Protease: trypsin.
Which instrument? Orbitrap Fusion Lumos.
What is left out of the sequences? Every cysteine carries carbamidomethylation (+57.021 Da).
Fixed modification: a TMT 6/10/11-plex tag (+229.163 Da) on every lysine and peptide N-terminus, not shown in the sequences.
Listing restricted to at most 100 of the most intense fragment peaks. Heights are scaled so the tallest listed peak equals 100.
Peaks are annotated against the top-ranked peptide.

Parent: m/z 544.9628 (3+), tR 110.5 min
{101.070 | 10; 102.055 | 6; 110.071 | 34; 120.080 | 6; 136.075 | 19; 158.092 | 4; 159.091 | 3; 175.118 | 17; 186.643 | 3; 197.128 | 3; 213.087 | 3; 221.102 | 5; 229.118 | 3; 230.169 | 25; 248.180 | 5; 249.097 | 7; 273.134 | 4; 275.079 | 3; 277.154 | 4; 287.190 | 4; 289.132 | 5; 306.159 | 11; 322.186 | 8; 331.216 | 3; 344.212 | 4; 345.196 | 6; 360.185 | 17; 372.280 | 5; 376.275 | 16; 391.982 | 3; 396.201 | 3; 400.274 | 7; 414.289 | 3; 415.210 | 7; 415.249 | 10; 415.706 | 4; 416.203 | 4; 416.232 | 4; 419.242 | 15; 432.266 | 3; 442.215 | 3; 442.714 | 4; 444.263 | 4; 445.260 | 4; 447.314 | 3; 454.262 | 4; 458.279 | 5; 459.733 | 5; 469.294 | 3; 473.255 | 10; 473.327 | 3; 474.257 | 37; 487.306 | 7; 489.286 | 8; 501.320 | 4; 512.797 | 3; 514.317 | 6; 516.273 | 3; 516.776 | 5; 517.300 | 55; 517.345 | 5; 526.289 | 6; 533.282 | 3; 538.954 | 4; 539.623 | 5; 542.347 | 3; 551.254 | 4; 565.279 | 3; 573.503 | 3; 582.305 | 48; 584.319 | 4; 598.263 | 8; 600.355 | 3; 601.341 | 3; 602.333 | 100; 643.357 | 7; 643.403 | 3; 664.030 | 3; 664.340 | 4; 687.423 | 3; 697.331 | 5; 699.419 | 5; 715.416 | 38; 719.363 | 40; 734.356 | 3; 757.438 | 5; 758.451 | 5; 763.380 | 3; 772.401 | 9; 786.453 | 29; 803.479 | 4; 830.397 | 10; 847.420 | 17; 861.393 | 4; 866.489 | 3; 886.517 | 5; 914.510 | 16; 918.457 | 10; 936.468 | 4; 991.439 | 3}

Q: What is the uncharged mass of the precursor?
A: Multiplying (m/z − 1.00728) by 3 gives a neutral mass of 1631.867 Da.

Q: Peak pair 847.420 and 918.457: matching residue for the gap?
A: Here the gap is 71.037, a match for alanine (A) with its residue mass of 71.037.

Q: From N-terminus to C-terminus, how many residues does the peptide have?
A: It contains 12 residues.

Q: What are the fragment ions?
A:
175.118 y1 +R
306.159 y2 +M
419.242 y3 +L
582.305 y4 +Y
719.363 y5 +H
360.185 y5++
847.420 y6 +Q
918.457 y7 +A
459.733 y7++
516.273 y8++ +L
287.190 b1 +G
400.274 b2 +I
487.306 b3 +S
602.333 b4 +D
715.416 b5 +L
786.453 b6 +A
914.510 b7 +Q
526.289 b8++ +H
158.092 y1-NH3
289.132 y2-NH3
565.279 y4-NH3
830.397 y6-NH3
469.294 b3-H2O
584.319 b4-H2O
372.280 a2
687.423 a5
886.517 a7
538.954 precursor-H2O+++
229.118 DL internal
277.154 YL internal
101.070 imm Q
110.071 imm H
136.075 imm Y
230.169 whole tag

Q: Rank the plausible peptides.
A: GISDLAQHYLMR, 0.99

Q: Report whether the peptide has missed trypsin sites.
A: None were missed.

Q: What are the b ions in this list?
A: b1, b2, b3, b4, b5, b6, b7 and b8.

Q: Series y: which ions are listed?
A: y1, y2, y3, y4, y5, y6, y7 and y8.